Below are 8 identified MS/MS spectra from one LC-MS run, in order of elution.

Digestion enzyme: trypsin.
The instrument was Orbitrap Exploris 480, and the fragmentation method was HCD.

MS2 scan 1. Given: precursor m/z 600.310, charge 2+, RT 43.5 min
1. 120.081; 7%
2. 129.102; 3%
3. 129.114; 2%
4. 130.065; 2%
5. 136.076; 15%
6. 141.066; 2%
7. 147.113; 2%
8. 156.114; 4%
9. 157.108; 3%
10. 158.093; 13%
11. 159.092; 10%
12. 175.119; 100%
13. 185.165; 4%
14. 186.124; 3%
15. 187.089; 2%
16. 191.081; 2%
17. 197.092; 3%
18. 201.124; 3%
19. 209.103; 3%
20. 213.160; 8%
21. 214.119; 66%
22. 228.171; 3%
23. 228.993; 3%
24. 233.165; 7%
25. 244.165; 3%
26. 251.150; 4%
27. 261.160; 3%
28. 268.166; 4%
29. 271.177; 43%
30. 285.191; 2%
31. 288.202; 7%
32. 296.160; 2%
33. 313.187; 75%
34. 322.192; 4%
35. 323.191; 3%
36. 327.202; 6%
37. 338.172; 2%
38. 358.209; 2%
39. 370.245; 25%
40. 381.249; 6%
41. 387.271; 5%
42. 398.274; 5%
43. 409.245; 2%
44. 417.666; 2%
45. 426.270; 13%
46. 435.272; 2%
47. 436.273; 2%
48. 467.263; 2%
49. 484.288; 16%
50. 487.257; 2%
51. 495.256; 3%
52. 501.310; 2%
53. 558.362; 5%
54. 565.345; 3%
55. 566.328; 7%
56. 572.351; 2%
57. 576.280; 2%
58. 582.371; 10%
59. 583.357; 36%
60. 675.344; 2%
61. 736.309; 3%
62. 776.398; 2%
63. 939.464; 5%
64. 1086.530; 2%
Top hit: IFYTVSMNPK
Posterior probability: 90%
Competing matches: none
Marked peaks:
1. 120.081; 7% (imm F)
2. 129.102; 3% (y1-H2O)
3. 129.114; 2% (none)
4. 130.065; 2% (none)
5. 136.076; 15% (imm Y)
6. 141.066; 2% (none)
7. 147.113; 2% (y1)
8. 156.114; 4% (none)
9. 157.108; 3% (none)
10. 158.093; 13% (none)
11. 159.092; 10% (none)
12. 175.119; 100% (none)
13. 185.165; 4% (none)
14. 186.124; 3% (none)
15. 187.089; 2% (none)
16. 191.081; 2% (none)
17. 197.092; 3% (none)
18. 201.124; 3% (none)
19. 209.103; 3% (none)
20. 213.160; 8% (none)
21. 214.119; 66% (none)
22. 228.171; 3% (none)
23. 228.993; 3% (none)
24. 233.165; 7% (a2)
25. 244.165; 3% (y2)
26. 251.150; 4% (none)
27. 261.160; 3% (b2)
28. 268.166; 4% (none)
29. 271.177; 43% (none)
30. 285.191; 2% (none)
31. 288.202; 7% (none)
32. 296.160; 2% (none)
33. 313.187; 75% (none)
34. 322.192; 4% (none)
35. 323.191; 3% (none)
36. 327.202; 6% (none)
37. 338.172; 2% (none)
38. 358.209; 2% (y3)
39. 370.245; 25% (none)
40. 381.249; 6% (none)
41. 387.271; 5% (none)
42. 398.274; 5% (none)
43. 409.245; 2% (none)
44. 417.666; 2% (none)
45. 426.270; 13% (none)
46. 435.272; 2% (none)
47. 436.273; 2% (none)
48. 467.263; 2% (none)
49. 484.288; 16% (none)
50. 487.257; 2% (none)
51. 495.256; 3% (none)
52. 501.310; 2% (none)
53. 558.362; 5% (none)
54. 565.345; 3% (none)
55. 566.328; 7% (none)
56. 572.351; 2% (none)
57. 576.280; 2% (y5)
58. 582.371; 10% (none)
59. 583.357; 36% (none)
60. 675.344; 2% (y6)
61. 736.309; 3% (none)
62. 776.398; 2% (y7)
63. 939.464; 5% (y8)
64. 1086.530; 2% (y9)

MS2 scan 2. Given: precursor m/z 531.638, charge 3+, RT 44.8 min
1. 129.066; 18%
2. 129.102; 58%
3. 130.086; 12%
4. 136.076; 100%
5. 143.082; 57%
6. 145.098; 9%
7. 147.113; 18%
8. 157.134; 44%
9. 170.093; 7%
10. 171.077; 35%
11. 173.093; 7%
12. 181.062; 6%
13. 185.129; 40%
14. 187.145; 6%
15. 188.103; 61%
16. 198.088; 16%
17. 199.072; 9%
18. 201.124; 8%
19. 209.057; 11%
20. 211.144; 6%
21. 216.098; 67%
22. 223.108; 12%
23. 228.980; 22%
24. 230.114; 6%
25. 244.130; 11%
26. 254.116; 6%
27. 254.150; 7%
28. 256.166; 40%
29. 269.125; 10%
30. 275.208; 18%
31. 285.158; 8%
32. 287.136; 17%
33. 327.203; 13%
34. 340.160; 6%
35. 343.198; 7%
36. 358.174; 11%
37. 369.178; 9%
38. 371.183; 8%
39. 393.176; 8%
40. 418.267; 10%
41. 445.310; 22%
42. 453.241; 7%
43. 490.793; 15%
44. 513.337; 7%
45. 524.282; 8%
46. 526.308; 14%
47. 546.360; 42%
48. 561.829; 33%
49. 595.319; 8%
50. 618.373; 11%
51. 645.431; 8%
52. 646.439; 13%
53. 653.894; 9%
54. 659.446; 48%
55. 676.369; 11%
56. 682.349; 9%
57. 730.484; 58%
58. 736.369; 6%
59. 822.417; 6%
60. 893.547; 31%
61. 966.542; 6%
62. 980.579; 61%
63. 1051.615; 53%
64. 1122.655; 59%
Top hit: NTAAIAASYALTGLKK
Posterior probability: 99%
Competing matches: none
Marked peaks:
1. 129.066; 18% (none)
2. 129.102; 58% (y1-H2O)
3. 130.086; 12% (y1-NH3)
4. 136.076; 100% (imm Y)
5. 143.082; 57% (internal AA)
6. 145.098; 9% (internal TA-CO)
7. 147.113; 18% (y1)
8. 157.134; 44% (internal AI-CO)
9. 170.093; 7% (none)
10. 171.077; 35% (none)
11. 173.093; 7% (internal TA)
12. 181.062; 6% (none)
13. 185.129; 40% (internal AI)
14. 187.145; 6% (none)
15. 188.103; 61% (a2)
16. 198.088; 16% (b2-H2O)
17. 199.072; 9% (b2-NH3)
18. 201.124; 8% (none)
19. 209.057; 11% (none)
20. 211.144; 6% (none)
21. 216.098; 67% (b2)
22. 223.108; 12% (none)
23. 228.980; 22% (none)
24. 230.114; 6% (internal AAS)
25. 244.130; 11% (internal TAA)
26. 254.116; 6% (none)
27. 254.150; 7% (none)
28. 256.166; 40% (internal AAI)
29. 269.125; 10% (b3-H2O)
30. 275.208; 18% (y2)
31. 285.158; 8% (none)
32. 287.136; 17% (b3)
33. 327.203; 13% (internal AAIA)
34. 340.160; 6% (b4-H2O)
35. 343.198; 7% (internal IAAS)
36. 358.174; 11% (b4)
37. 369.178; 9% (none)
38. 371.183; 8% (none)
39. 393.176; 8% (internal AASY)
40. 418.267; 10% (none)
41. 445.310; 22% (y4)
42. 453.241; 7% (b5-H2O)
43. 490.793; 15% (y9^2+)
44. 513.337; 7% (none)
45. 524.282; 8% (b6-H2O)
46. 526.308; 14% (y10^2+)
47. 546.360; 42% (y5)
48. 561.829; 33% (y11^2+)
49. 595.319; 8% (b7-H2O)
50. 618.373; 11% (y12^2+)
51. 645.431; 8% (none)
52. 646.439; 13% (none)
53. 653.894; 9% (y13^2+)
54. 659.446; 48% (y6)
55. 676.369; 11% (none)
56. 682.349; 9% (b8-H2O)
57. 730.484; 58% (y7)
58. 736.369; 6% (none)
59. 822.417; 6% (none)
60. 893.547; 31% (y8)
61. 966.542; 6% (none)
62. 980.579; 61% (y9)
63. 1051.615; 53% (y10)
64. 1122.655; 59% (y11)

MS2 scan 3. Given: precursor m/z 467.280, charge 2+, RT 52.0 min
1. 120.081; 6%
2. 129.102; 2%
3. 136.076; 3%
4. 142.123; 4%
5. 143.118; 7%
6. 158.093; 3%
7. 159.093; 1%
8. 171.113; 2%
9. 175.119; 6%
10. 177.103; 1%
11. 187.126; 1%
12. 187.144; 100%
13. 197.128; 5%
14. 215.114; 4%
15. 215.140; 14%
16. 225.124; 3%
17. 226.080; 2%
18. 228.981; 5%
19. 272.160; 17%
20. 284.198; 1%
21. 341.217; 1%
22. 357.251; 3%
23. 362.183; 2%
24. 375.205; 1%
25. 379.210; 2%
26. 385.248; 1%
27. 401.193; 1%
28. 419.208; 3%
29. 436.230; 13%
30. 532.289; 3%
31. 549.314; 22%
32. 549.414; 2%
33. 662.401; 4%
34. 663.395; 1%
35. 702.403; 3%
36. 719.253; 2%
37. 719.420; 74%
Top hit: TIGIIGFGR
Posterior probability: 99%
Competing matches: none
Marked peaks:
1. 120.081; 6% (imm F)
2. 129.102; 2% (none)
3. 136.076; 3% (none)
4. 142.123; 4% (none)
5. 143.118; 7% (internal IG-CO)
6. 158.093; 3% (y1-NH3)
7. 159.093; 1% (none)
8. 171.113; 2% (internal IG)
9. 175.119; 6% (y1)
10. 177.103; 1% (none)
11. 187.126; 1% (none)
12. 187.144; 100% (a2)
13. 197.128; 5% (b2-H2O)
14. 215.114; 4% (y2-NH3)
15. 215.140; 14% (b2)
16. 225.124; 3% (none)
17. 226.080; 2% (none)
18. 228.981; 5% (none)
19. 272.160; 17% (b3)
20. 284.198; 1% (internal IGI)
21. 341.217; 1% (internal GIIG)
22. 357.251; 3% (a4)
23. 362.183; 2% (y3-NH3)
24. 375.205; 1% (internal IGFG)
25. 379.210; 2% (y3)
26. 385.248; 1% (b4)
27. 401.193; 1% (none)
28. 419.208; 3% (y4-NH3)
29. 436.230; 13% (y4)
30. 532.289; 3% (y5-NH3)
31. 549.314; 22% (y5)
32. 549.414; 2% (none)
33. 662.401; 4% (y6)
34. 663.395; 1% (none)
35. 702.403; 3% (y7-NH3)
36. 719.253; 2% (none)
37. 719.420; 74% (y7)

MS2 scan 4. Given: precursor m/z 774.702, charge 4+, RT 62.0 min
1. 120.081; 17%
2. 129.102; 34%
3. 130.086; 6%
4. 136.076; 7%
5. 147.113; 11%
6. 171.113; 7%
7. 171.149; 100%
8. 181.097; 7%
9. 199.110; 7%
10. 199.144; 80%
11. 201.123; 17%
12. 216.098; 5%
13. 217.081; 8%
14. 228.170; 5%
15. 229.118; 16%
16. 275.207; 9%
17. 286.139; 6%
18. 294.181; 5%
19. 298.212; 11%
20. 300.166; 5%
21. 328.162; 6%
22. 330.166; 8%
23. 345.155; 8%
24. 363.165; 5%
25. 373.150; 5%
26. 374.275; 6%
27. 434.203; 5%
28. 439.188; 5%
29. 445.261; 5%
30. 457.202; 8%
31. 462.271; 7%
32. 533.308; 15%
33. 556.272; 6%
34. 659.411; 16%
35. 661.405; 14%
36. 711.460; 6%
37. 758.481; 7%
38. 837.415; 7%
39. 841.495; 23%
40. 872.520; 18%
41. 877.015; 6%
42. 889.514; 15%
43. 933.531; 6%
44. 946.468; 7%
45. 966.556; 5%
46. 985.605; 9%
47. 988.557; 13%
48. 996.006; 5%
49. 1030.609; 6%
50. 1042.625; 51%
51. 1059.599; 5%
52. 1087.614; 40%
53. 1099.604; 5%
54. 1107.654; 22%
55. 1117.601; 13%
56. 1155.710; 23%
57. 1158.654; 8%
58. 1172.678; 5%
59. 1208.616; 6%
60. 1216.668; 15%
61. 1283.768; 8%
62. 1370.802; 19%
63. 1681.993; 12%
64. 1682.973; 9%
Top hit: VVVEGGNVKPGPPLAPTLSQLGLNVGEVVKK
Posterior probability: 99%
Competing matches: none
Marked peaks:
1. 120.081; 17% (none)
2. 129.102; 34% (y1-H2O)
3. 130.086; 6% (y1-NH3)
4. 136.076; 7% (none)
5. 147.113; 11% (y1)
6. 171.113; 7% (internal LG)
7. 171.149; 100% (a2)
8. 181.097; 7% (internal PT-H2O)
9. 199.110; 7% (internal PT)
10. 199.144; 80% (b2)
11. 201.123; 17% (internal LS)
12. 216.098; 5% (internal SQ)
13. 217.081; 8% (none)
14. 228.170; 5% (internal VK)
15. 229.118; 16% (internal VE)
16. 275.207; 9% (y2)
17. 286.139; 6% (internal VEG)
18. 294.181; 5% (none)
19. 298.212; 11% (b3)
20. 300.166; 5% (none)
21. 328.162; 6% (internal GGNV)
22. 330.166; 8% (none)
23. 345.155; 8% (none)
24. 363.165; 5% (none)
25. 373.150; 5% (none)
26. 374.275; 6% (y3)
27. 434.203; 5% (none)
28. 439.188; 5% (none)
29. 445.261; 5% (none)
30. 457.202; 8% (none)
31. 462.271; 7% (internal PGPPL)
32. 533.308; 15% (internal PGPPLA)
33. 556.272; 6% (none)
34. 659.411; 16% (y6)
35. 661.405; 14% (none)
36. 711.460; 6% (none)
37. 758.481; 7% (y7)
38. 837.415; 7% (none)
39. 841.495; 23% (y16^2+)
40. 872.520; 18% (y8)
41. 877.015; 6% (y17^2+)
42. 889.514; 15% (none)
43. 933.531; 6% (y28^3+)
44. 946.468; 7% (none)
45. 966.556; 5% (y29^3+)
46. 985.605; 9% (y9)
47. 988.557; 13% (none)
48. 996.006; 5% (none)
49. 1030.609; 6% (y20^2+)
50. 1042.625; 51% (y10)
51. 1059.599; 5% (none)
52. 1087.614; 40% (none)
53. 1099.604; 5% (none)
54. 1107.654; 22% (y22^2+)
55. 1117.601; 13% (none)
56. 1155.710; 23% (y11)
57. 1158.654; 8% (none)
58. 1172.678; 5% (none)
59. 1208.616; 6% (none)
60. 1216.668; 15% (none)
61. 1283.768; 8% (y12)
62. 1370.802; 19% (y13)
63. 1681.993; 12% (y16)
64. 1682.973; 9% (none)

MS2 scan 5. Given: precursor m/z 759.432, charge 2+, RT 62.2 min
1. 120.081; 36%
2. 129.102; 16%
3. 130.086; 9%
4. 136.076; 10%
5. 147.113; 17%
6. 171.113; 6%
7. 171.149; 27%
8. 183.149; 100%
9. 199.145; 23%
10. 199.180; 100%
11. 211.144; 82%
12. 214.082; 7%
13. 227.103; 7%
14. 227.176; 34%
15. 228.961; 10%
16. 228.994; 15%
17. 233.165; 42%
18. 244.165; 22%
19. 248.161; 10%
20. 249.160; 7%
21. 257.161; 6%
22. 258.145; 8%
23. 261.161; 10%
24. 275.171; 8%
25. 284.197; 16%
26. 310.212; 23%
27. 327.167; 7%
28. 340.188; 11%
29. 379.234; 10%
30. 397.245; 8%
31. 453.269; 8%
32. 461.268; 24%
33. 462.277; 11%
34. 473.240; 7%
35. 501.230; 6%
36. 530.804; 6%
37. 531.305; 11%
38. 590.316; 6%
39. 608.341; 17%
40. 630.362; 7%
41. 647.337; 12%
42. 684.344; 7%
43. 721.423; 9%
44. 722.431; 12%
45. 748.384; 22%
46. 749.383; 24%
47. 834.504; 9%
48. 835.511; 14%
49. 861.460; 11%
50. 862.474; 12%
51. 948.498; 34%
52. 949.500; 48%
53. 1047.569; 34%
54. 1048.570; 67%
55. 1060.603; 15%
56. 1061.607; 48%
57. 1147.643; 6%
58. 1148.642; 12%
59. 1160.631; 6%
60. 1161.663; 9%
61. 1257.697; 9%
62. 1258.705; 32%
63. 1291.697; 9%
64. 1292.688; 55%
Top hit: FIPIVSITGENVTK
Posterior probability: 99%
Competing matches: none
Marked peaks:
1. 120.081; 36% (imm F)
2. 129.102; 16% (y1-H2O)
3. 130.086; 9% (y1-NH3)
4. 136.076; 10% (none)
5. 147.113; 17% (y1)
6. 171.113; 6% (none)
7. 171.149; 27% (none)
8. 183.149; 100% (none)
9. 199.145; 23% (none)
10. 199.180; 100% (none)
11. 211.144; 82% (none)
12. 214.082; 7% (none)
13. 227.103; 7% (none)
14. 227.176; 34% (none)
15. 228.961; 10% (none)
16. 228.994; 15% (none)
17. 233.165; 42% (a2)
18. 244.165; 22% (none)
19. 248.161; 10% (y2)
20. 249.160; 7% (none)
21. 257.161; 6% (none)
22. 258.145; 8% (none)
23. 261.161; 10% (b2)
24. 275.171; 8% (none)
25. 284.197; 16% (none)
26. 310.212; 23% (internal PIV)
27. 327.167; 7% (none)
28. 340.188; 11% (none)
29. 379.234; 10% (none)
30. 397.245; 8% (internal PIVS)
31. 453.269; 8% (none)
32. 461.268; 24% (y4)
33. 462.277; 11% (none)
34. 473.240; 7% (none)
35. 501.230; 6% (none)
36. 530.804; 6% (none)
37. 531.305; 11% (none)
38. 590.316; 6% (y5)
39. 608.341; 17% (none)
40. 630.362; 7% (none)
41. 647.337; 12% (y6)
42. 684.344; 7% (none)
43. 721.423; 9% (none)
44. 722.431; 12% (none)
45. 748.384; 22% (y7)
46. 749.383; 24% (none)
47. 834.504; 9% (none)
48. 835.511; 14% (none)
49. 861.460; 11% (y8)
50. 862.474; 12% (none)
51. 948.498; 34% (y9)
52. 949.500; 48% (none)
53. 1047.569; 34% (y10)
54. 1048.570; 67% (none)
55. 1060.603; 15% (none)
56. 1061.607; 48% (none)
57. 1147.643; 6% (none)
58. 1148.642; 12% (none)
59. 1160.631; 6% (none)
60. 1161.663; 9% (none)
61. 1257.697; 9% (y12)
62. 1258.705; 32% (none)
63. 1291.697; 9% (none)
64. 1292.688; 55% (none)

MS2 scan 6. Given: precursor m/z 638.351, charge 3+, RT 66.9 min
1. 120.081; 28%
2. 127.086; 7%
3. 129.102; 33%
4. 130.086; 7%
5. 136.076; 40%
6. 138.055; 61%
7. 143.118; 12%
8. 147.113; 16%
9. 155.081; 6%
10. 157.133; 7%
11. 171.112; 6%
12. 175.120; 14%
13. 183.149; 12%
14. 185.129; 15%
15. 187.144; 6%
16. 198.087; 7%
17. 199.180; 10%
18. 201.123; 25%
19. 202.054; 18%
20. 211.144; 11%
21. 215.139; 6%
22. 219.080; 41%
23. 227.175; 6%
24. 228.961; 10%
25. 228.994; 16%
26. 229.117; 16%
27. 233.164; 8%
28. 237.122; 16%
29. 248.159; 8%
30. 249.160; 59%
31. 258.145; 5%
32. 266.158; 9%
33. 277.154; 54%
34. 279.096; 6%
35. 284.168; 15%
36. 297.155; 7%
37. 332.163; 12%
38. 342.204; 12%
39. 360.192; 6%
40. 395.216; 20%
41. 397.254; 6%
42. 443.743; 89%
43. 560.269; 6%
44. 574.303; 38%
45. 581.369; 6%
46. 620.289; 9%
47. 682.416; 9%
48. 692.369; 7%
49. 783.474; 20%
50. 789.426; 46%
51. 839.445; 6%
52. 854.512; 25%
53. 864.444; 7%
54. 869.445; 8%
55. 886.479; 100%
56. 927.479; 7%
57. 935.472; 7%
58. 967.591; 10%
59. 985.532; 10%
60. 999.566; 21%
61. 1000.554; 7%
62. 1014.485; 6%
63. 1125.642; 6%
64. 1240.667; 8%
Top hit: AM[Oxidation]ILDLDGTLATTALLHK
Posterior probability: 99%
Competing matches: none
Marked peaks:
1. 120.081; 28% (none)
2. 127.086; 7% (none)
3. 129.102; 33% (y1-H2O)
4. 130.086; 7% (y1-NH3)
5. 136.076; 40% (none)
6. 138.055; 61% (none)
7. 143.118; 12% (none)
8. 147.113; 16% (y1)
9. 155.081; 6% (b2-CH4SO)
10. 157.133; 7% (none)
11. 171.112; 6% (none)
12. 175.120; 14% (none)
13. 183.149; 12% (none)
14. 185.129; 15% (none)
15. 187.144; 6% (none)
16. 198.087; 7% (none)
17. 199.180; 10% (none)
18. 201.123; 25% (none)
19. 202.054; 18% (none)
20. 211.144; 11% (none)
21. 215.139; 6% (none)
22. 219.080; 41% (b2)
23. 227.175; 6% (none)
24. 228.961; 10% (none)
25. 228.994; 16% (none)
26. 229.117; 16% (none)
27. 233.164; 8% (none)
28. 237.122; 16% (none)
29. 248.159; 8% (none)
30. 249.160; 59% (none)
31. 258.145; 5% (none)
32. 266.158; 9% (y2-H2O)
33. 277.154; 54% (none)
34. 279.096; 6% (none)
35. 284.168; 15% (y2)
36. 297.155; 7% (none)
37. 332.163; 12% (b3)
38. 342.204; 12% (none)
39. 360.192; 6% (none)
40. 395.216; 20% (none)
41. 397.254; 6% (y3)
42. 443.743; 89% (none)
43. 560.269; 6% (b5)
44. 574.303; 38% (none)
45. 581.369; 6% (y5)
46. 620.289; 9% (none)
47. 682.416; 9% (y6)
48. 692.369; 7% (none)
49. 783.474; 20% (y7)
50. 789.426; 46% (none)
51. 839.445; 6% (none)
52. 854.512; 25% (y8)
53. 864.444; 7% (none)
54. 869.445; 8% (none)
55. 886.479; 100% (none)
56. 927.479; 7% (none)
57. 935.472; 7% (none)
58. 967.591; 10% (y9)
59. 985.532; 10% (none)
60. 999.566; 21% (none)
61. 1000.554; 7% (none)
62. 1014.485; 6% (none)
63. 1125.642; 6% (y11)
64. 1240.667; 8% (y12)

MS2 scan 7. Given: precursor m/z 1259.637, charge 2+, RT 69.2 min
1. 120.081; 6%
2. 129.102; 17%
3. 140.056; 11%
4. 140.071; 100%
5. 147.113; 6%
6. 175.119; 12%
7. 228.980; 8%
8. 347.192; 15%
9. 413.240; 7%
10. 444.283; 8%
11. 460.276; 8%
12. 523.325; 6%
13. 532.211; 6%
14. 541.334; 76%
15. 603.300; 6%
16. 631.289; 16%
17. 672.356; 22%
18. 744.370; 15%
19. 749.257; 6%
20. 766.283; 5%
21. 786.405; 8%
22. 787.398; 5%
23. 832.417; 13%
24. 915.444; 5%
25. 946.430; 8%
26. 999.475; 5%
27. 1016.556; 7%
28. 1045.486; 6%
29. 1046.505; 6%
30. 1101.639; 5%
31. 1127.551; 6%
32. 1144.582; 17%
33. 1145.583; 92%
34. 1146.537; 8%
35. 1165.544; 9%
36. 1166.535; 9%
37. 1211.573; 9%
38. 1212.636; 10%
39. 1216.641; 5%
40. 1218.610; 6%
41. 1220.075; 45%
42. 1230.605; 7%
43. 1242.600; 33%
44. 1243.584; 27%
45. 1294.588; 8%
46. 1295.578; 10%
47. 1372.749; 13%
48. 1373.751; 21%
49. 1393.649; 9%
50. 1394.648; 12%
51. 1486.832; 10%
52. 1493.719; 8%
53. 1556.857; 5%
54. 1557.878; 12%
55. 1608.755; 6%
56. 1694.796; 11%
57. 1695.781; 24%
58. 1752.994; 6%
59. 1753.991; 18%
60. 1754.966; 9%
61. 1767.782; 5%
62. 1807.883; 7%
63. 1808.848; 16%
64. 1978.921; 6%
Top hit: FNDSMGNPVAIGVDFGDKIPPLSK
Posterior probability: 90%
Competing matches: none
Marked peaks:
1. 120.081; 6% (imm F)
2. 129.102; 17% (y1-H2O)
3. 140.056; 11% (none)
4. 140.071; 100% (none)
5. 147.113; 6% (y1)
6. 175.119; 12% (none)
7. 228.980; 8% (none)
8. 347.192; 15% (none)
9. 413.240; 7% (none)
10. 444.283; 8% (y4)
11. 460.276; 8% (none)
12. 523.325; 6% (y5-H2O)
13. 532.211; 6% (none)
14. 541.334; 76% (y5)
15. 603.300; 6% (none)
16. 631.289; 16% (none)
17. 672.356; 22% (none)
18. 744.370; 15% (none)
19. 749.257; 6% (b7-NH3)
20. 766.283; 5% (b7)
21. 786.405; 8% (none)
22. 787.398; 5% (none)
23. 832.417; 13% (none)
24. 915.444; 5% (none)
25. 946.430; 8% (none)
26. 999.475; 5% (none)
27. 1016.556; 7% (none)
28. 1045.486; 6% (none)
29. 1046.505; 6% (none)
30. 1101.639; 5% (y10)
31. 1127.551; 6% (none)
32. 1144.582; 17% (none)
33. 1145.583; 92% (none)
34. 1146.537; 8% (b11)
35. 1165.544; 9% (none)
36. 1166.535; 9% (none)
37. 1211.573; 9% (none)
38. 1212.636; 10% (none)
39. 1216.641; 5% (none)
40. 1218.610; 6% (none)
41. 1220.075; 45% (none)
42. 1230.605; 7% (none)
43. 1242.600; 33% (none)
44. 1243.584; 27% (none)
45. 1294.588; 8% (none)
46. 1295.578; 10% (none)
47. 1372.749; 13% (y13)
48. 1373.751; 21% (y13 M+1)
49. 1393.649; 9% (none)
50. 1394.648; 12% (none)
51. 1486.832; 10% (none)
52. 1493.719; 8% (none)
53. 1556.857; 5% (y15)
54. 1557.878; 12% (none)
55. 1608.755; 6% (none)
56. 1694.796; 11% (none)
57. 1695.781; 24% (none)
58. 1752.994; 6% (y17)
59. 1753.991; 18% (none)
60. 1754.966; 9% (none)
61. 1767.782; 5% (none)
62. 1807.883; 7% (none)
63. 1808.848; 16% (none)
64. 1978.921; 6% (none)

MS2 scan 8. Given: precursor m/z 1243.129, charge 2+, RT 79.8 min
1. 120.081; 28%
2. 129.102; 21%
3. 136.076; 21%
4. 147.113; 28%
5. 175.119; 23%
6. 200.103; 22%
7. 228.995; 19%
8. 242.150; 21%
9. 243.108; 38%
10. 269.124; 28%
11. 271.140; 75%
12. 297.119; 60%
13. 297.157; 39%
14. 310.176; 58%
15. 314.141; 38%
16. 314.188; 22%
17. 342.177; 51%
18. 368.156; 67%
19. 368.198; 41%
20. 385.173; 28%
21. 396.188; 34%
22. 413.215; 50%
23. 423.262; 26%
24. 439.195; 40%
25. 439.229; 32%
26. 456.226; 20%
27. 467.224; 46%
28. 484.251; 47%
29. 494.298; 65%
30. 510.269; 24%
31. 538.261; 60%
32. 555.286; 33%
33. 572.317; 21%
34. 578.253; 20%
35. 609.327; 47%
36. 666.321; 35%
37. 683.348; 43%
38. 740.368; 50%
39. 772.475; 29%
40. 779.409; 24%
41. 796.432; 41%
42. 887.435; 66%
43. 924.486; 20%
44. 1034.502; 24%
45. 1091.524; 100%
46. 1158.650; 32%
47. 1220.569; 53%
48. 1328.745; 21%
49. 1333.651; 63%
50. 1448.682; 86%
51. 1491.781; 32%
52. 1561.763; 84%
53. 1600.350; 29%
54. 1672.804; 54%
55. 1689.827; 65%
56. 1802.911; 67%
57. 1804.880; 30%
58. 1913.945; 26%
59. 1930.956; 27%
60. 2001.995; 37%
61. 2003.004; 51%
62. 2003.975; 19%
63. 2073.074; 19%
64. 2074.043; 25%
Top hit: VGNAAAAQLQLDLEGFFMDALYK
Posterior probability: 99%
Competing matches: none
Marked peaks:
1. 120.081; 28% (imm F)
2. 129.102; 21% (a2)
3. 136.076; 21% (imm Y)
4. 147.113; 28% (y1)
5. 175.119; 23% (none)
6. 200.103; 22% (internal AQ)
7. 228.995; 19% (none)
8. 242.150; 21% (internal QL)
9. 243.108; 38% (internal GNA)
10. 269.124; 28% (none)
11. 271.140; 75% (b3)
12. 297.119; 60% (none)
13. 297.157; 39% (none)
14. 310.176; 58% (y2)
15. 314.141; 38% (none)
16. 314.188; 22% (none)
17. 342.177; 51% (b4)
18. 368.156; 67% (none)
19. 368.198; 41% (none)
20. 385.173; 28% (none)
21. 396.188; 34% (b5-NH3)
22. 413.215; 50% (b5)
23. 423.262; 26% (y3)
24. 439.195; 40% (none)
25. 439.229; 32% (none)
26. 456.226; 20% (none)
27. 467.224; 46% (b6-NH3)
28. 484.251; 47% (b6)
29. 494.298; 65% (y4)
30. 510.269; 24% (none)
31. 538.261; 60% (b7-NH3)
32. 555.286; 33% (b7)
33. 572.317; 21% (none)
34. 578.253; 20% (none)
35. 609.327; 47% (y5)
36. 666.321; 35% (b8-NH3)
37. 683.348; 43% (b8)
38. 740.368; 50% (y6)
39. 772.475; 29% (none)
40. 779.409; 24% (b9-NH3)
41. 796.432; 41% (b9)
42. 887.435; 66% (y7)
43. 924.486; 20% (b10)
44. 1034.502; 24% (y8)
45. 1091.524; 100% (y9)
46. 1158.650; 32% (none)
47. 1220.569; 53% (y10)
48. 1328.745; 21% (none)
49. 1333.651; 63% (y11)
50. 1448.682; 86% (y12)
51. 1491.781; 32% (none)
52. 1561.763; 84% (y13)
53. 1600.350; 29% (none)
54. 1672.804; 54% (y14-NH3)
55. 1689.827; 65% (y14)
56. 1802.911; 67% (y15)
57. 1804.880; 30% (none)
58. 1913.945; 26% (y16-NH3)
59. 1930.956; 27% (y16)
60. 2001.995; 37% (y17)
61. 2003.004; 51% (y17 M+1)
62. 2003.975; 19% (none)
63. 2073.074; 19% (none)
64. 2074.043; 25% (none)